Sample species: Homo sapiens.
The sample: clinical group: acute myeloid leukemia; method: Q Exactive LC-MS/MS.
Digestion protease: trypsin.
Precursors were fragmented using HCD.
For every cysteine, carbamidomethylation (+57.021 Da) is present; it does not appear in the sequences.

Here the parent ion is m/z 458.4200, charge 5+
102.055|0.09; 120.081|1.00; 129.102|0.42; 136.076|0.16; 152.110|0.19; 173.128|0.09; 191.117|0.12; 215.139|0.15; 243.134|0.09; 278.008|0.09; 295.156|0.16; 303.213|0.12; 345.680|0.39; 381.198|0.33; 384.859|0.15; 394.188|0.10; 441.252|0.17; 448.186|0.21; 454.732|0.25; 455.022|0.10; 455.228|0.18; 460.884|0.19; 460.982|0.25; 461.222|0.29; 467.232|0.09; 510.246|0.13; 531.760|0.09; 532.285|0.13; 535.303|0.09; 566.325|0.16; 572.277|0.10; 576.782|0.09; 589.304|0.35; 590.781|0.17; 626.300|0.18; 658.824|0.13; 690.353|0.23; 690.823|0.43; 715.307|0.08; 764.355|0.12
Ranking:
1. M(ox)KGDYHRYLAEFATGNDRK 90%
Chemical formula: C99H150N30O31S
Calculated mass: 2287.0804 Da
Error: -7.3 ppm
Explained intensity: 76%
Bond coverage: 9 of 18
Protein: 14-3-3 protein epsilon (YWHAE, P62258)
Residues: 124-142
Species: Homo sapiens
Precursor neutral mass: 2287.064 Da
Interpreted peaks:
- y2, 303.213
- y2++, 152.110
- y4, 532.285
- y5, 589.304
- y5++, 295.156
- y6, 690.353
- y6++, 345.680
- y7++, 381.198
- y8++, 454.732
- b4, 448.186
- b9++, 590.781
- b9+++, 394.188
- b10++, 626.300
- b11++, 690.823
- b11+++, 460.884
- b12++, 764.355
- y1-H2O, 129.102
- y5-NH3, 572.277
- y9-H2O++, 510.246
- precursor-NH3^5, 455.022
- E immonium, 102.055
- F immonium, 120.081
- Y immonium, 136.076
- precursor-NH3^5 isotope, 455.228
- b11+++ isotope, 461.222